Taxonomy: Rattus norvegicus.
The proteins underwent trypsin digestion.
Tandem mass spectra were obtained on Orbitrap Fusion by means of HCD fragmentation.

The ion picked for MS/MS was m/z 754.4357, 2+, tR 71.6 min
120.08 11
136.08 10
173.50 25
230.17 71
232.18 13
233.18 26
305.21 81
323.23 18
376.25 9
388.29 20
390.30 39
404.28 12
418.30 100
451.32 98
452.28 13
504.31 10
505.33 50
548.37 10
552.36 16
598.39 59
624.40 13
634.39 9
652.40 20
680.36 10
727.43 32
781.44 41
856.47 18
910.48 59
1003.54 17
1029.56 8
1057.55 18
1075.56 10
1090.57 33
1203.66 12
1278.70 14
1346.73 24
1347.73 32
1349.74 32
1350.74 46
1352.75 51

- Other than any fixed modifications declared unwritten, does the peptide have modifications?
  Reportable modification: yes; a TMTpro tag on the N-terminus and a TMTpro tag on K7.

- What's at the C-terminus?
  K, that is, lysine.

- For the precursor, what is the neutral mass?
  First m/z − 1.00728, then × 2: 1506.857 Da.

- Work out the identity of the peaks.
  [(120.08, "Imm-F"), (305.21, "cleaved tag"), (390.30, "a1"), (418.30, "b1"), (451.32, "y1"), (505.33, "b2"), (598.39, "y2"), (624.40, "a3"), (634.39, "b3-H2O"), (652.40, "b3"), (727.43, "y3"), (781.44, "b4"), (856.47, "y4"), (910.48, "b5"), (1003.54, "y5"), (1029.56, "a6"), (1057.55, "b6"), (1090.57, "y6")]

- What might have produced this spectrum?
  (tmtpro)-LSFEEFK(tmtpro) (0.99)

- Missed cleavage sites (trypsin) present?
  No.

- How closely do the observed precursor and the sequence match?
  Computed m/z 754.4362, giving -0.7 ppm error.

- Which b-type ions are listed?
  b1, b2, b3, b4, b5 and b6.

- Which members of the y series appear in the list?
  y1, y2, y3, y4, y5 and y6.